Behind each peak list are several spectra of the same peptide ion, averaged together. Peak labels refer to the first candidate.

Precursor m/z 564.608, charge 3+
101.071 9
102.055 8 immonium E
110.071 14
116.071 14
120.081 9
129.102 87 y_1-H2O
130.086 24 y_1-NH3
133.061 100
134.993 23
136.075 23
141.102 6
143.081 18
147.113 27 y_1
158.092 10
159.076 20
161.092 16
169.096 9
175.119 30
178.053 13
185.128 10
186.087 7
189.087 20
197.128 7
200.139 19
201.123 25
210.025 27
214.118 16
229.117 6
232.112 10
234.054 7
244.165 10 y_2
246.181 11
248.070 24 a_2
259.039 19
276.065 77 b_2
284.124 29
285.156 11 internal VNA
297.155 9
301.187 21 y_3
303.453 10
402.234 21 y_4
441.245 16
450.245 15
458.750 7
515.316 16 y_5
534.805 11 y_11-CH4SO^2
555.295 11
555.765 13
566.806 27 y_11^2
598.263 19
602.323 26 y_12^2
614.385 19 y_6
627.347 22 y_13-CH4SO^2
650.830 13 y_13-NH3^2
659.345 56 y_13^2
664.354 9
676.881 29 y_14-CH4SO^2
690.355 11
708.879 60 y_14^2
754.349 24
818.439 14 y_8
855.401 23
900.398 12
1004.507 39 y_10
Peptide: DC[+57.0215]VNAKGEGM[+15.9949]VLTGPK (confidence 99%)
Formula: C69H118N20O25S2
Monoisotopic mass: 1690.8018 Da
Share of listed intensity explained: 48%
Backbone bonds with an ion: 12 of 15
From protein: DNA-directed RNA polymerase subunit beta' (rpoC, P0A8T7)
Position in protein: 516-531
Species: Escherichia coli
Order not shown by the fragments: D1-C2, G7-E8, G9-M10

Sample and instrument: Sample: Escherichia coli. Fragmented by HCD.